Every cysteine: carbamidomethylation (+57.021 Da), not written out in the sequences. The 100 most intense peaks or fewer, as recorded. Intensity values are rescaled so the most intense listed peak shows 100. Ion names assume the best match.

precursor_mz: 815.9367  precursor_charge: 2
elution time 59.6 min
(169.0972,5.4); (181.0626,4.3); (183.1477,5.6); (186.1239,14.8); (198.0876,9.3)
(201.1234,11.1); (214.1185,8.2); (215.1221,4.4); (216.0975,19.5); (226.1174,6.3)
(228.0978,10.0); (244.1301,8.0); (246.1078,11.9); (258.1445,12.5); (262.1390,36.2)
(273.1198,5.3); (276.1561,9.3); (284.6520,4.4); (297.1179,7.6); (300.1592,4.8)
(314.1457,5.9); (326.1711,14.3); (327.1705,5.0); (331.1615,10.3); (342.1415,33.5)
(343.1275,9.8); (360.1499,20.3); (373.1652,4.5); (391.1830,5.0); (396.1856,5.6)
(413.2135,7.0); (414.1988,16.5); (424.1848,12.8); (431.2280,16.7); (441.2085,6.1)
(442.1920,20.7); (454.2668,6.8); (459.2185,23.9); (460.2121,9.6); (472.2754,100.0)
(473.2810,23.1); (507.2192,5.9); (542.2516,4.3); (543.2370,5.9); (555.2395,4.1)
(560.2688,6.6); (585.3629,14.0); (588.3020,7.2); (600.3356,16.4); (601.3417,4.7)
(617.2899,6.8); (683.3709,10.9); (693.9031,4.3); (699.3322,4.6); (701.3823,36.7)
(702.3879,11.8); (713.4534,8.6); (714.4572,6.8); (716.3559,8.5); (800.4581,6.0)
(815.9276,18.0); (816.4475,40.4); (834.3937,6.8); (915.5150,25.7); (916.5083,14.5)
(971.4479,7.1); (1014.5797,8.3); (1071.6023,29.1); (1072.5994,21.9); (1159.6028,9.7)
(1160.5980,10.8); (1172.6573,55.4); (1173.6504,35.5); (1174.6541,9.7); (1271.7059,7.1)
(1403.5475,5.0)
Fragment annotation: 186.1239 (internal-NV-CO), 198.0876 (internal-TN-H2O), 201.1234 (internal-VT), 214.1185 (internal-NV), 216.0975 (internal-TN), 228.0978 (b3-H2O), 244.1301 (y2-H2O), 246.1078 (b3), 258.1445 (internal-VTG), 262.1390 (y2), 273.1198 (internal-GTN), 326.1711 (internal-PLD), 331.1615 (internal-SDK), 342.1415 (b4-H2O), 343.1275 (b4-NH3), 360.1499 (b4), 441.2085 (b5-H2O), 442.1920 (b5-NH3), 454.2668 (y4-H2O), 459.2185 (b5), 472.2754 (y4), 473.2810 (y4+i), 542.2516 (b6-H2O), 543.2370 (b6-NH3), 560.2688 (b6), 585.3629 (y5), 617.2899 (b7), 699.3322 (b8-NH3), 713.4534 (y6), 714.4572 (y6+i), 716.3559 (b8), 915.5150 (y8), 1014.5797 (y9), 1071.6023 (y10), 1072.5994 (y10+i), 1159.6028 (b12), 1160.5980 (b12+i), 1172.6573 (y11), 1173.6504 (y11+i), 1174.6541 (y11+2i), 1271.7059 (y12)
Ranking:
- SGTNVTGVSDKLPLDK (very high, 99%)
Precursor mass error: +0.9 ppm
Intensity explained: 67%
Protein: ABC transporter, periplasmic substrate-binding protein (Rmet_1211, Q1LP29)
Protein positions: 133-148
Protein's organism: Cupriavidus metallidurans
Neutral mass: 1629.859 Da

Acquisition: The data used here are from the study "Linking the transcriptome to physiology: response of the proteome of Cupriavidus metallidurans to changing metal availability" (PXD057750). In terms of species, the sample is from Cupriavidus metallidurans CH34. Sample conditions: medium: Tris-buffered mineral salt medium with sodium gluconate. Peptides were generated by digestion with trypsin. Peptides were fragmented with HCD and the spectra were recorded on Orbitrap Exploris 480.